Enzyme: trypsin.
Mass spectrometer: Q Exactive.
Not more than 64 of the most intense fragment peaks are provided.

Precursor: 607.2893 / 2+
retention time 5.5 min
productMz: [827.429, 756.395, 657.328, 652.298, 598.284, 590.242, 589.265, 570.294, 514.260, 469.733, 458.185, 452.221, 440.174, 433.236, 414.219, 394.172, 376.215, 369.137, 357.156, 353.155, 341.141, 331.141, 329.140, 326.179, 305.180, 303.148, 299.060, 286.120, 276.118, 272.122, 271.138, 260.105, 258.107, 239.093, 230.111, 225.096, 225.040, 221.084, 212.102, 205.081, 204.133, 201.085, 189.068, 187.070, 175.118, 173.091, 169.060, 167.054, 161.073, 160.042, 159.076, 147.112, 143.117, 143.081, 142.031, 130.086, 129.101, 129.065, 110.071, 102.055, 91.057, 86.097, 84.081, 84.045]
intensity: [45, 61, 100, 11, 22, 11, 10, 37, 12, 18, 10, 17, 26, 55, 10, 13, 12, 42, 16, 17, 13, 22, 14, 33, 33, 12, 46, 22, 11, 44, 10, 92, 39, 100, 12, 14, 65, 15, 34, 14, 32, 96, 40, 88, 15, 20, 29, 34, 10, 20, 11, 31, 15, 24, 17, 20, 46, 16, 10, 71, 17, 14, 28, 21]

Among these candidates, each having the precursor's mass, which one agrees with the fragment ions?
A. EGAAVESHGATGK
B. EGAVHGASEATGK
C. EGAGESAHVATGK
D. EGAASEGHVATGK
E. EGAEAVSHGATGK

Which one? E, EGAEAVSHGATGK. Matched b and y ions: 11 for A, 7 for B, 7 for C, 8 for D and 14 for E.

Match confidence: 99%
Interpreted peaks:
E-H2O immonium 84.045
K-NH3 immonium 84.081
a1 102.055
H immonium 110.071
int(GA) 129.065
y1-H2O 129.101
y1-NH3 130.086
y1 147.112
a2 159.076
b2-H2O 169.060
int(AT) 173.091
b2 187.070
int(AE) 201.085
y2 204.133
int(SH) 225.096
a3 230.111
b3 258.107
int(AEA) 272.122
y3 305.180
int(SHGA) 353.155
b4-H2O 369.137
y4 376.215
y9++ 414.219
y5 433.236
b5-H2O 440.174
b5 458.185
y10-H2O++ 469.733
y11++ 514.260
y6 570.294
prec-H2O++ 598.284
y7 657.328
y8 756.395
y9 827.429